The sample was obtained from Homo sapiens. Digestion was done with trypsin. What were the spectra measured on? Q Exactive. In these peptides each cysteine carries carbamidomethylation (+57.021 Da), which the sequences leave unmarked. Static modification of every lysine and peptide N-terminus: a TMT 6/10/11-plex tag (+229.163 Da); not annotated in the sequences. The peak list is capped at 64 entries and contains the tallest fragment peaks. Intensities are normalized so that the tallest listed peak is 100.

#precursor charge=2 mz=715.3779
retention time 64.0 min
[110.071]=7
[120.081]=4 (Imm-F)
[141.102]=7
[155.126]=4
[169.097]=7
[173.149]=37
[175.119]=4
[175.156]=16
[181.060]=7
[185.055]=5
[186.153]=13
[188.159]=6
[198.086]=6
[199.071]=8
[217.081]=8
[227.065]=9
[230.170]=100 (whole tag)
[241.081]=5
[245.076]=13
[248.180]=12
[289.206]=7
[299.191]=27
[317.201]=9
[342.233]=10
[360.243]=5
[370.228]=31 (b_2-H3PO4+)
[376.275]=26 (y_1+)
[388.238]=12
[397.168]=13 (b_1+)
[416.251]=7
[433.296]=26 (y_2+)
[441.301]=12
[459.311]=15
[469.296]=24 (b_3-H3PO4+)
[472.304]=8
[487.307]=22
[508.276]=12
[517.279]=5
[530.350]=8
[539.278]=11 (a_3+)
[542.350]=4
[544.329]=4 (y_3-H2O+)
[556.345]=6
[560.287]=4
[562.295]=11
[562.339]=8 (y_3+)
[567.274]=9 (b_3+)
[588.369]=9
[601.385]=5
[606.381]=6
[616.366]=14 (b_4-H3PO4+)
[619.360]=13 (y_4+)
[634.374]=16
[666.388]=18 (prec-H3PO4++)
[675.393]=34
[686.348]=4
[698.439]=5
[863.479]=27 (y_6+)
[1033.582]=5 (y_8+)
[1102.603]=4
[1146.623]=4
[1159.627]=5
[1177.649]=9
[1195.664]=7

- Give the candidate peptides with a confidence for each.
  S[Phospho]AVFPGEGK
Chance of being right: 99%
Not ruled out: none close

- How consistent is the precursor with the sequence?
  From the calculated m/z, 715.3783, an error of -0.5 ppm follows.

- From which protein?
  Pleckstrin homology domain-containing family A member 6 (PLEKHA6, Q9Y2H5), residues 808 to 816.

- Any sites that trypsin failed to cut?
  Zero missed sites.

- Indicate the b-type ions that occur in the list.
  b1 and b3.